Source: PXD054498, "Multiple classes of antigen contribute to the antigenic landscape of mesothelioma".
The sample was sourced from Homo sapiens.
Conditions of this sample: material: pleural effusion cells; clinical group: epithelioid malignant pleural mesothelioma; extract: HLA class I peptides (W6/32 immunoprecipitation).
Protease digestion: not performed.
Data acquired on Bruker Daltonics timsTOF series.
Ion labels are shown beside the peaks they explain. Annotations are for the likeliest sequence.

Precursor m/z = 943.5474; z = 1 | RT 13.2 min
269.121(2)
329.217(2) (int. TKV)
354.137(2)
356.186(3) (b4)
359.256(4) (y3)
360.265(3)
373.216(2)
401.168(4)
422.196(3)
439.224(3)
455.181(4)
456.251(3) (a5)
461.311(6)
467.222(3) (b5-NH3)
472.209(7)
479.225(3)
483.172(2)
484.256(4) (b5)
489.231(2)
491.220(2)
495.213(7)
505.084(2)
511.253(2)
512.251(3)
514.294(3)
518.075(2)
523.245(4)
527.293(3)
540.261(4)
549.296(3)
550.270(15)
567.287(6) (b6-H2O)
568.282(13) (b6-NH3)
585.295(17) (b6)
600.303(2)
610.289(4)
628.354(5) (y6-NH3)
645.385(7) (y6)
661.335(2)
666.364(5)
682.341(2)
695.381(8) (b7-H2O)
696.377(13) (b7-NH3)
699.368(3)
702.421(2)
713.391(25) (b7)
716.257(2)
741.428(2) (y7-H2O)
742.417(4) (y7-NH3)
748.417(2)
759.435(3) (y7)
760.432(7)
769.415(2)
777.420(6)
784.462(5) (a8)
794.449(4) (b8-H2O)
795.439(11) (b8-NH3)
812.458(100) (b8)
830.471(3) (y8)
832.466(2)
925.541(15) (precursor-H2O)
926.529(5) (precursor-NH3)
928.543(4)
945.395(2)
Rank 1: LANGQTKVL
Match confidence: secure, 99%
Chemical formula: C41H74N12O13; Theoretical neutral mass: 942.5498 Da; Explained intensity: 65%; Protein's organism: Homo sapiens; Stretches of unproven order: none